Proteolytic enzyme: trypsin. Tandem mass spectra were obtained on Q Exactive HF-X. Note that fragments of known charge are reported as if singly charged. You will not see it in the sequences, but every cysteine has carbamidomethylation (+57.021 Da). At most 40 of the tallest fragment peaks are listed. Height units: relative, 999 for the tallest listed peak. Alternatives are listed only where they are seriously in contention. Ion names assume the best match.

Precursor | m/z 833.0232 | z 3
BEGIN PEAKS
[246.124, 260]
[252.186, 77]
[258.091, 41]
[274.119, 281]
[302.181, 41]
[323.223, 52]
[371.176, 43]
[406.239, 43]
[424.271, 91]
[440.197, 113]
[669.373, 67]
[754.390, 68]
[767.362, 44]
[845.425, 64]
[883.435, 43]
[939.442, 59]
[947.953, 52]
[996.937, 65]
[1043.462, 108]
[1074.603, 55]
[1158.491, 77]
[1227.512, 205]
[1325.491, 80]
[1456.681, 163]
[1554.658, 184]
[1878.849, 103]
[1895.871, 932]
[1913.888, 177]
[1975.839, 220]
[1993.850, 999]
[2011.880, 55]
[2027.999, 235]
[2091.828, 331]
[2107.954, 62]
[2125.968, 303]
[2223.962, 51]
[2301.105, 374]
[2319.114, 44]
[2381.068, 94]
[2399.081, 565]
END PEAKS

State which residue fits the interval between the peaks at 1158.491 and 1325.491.
Taking the difference yields 167.000, in agreement with serine (S) with phosphorylation, residue mass 166.998.

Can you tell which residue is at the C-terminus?
That is lysine (K).

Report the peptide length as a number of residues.
The peptide is 20 residues long.

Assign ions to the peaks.
y2 +TK(+4.03) (252.186), y3 +A (323.223), y4 +T (424.271), y7 +NSE (754.390), y8 +E (883.435), y9 +C (1043.462), y10 +D (1158.491), y11 +S(+79.97) (1325.491), y13 +PK(+4.03) (1554.658), y17 (2091.828), y18 +K(+4.03) (2223.962), b2 +SW (274.119), b3 +K(+4.03) (406.239), y11-H3PO4 (1227.512), y13-H3PO4 (1456.681), y17-H3PO4 (1993.850), y18-H3PO4 (2125.968), b7-H3PO4 (845.425), b9-H3PO4 (1074.603), a2 (246.124), int. PC (258.091), int. PCL (371.176)

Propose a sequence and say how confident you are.
1. SWK(+4.03)PCLS(+79.97)PK(+4.03)S(+79.97)DCENSETATK(+4.03), 99%

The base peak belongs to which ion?
It is y17-H3PO4 at m/z 1993.850: the last 17 residues (PCLSPKSDCENSETATK), charge 1+ after loss of phosphoric acid.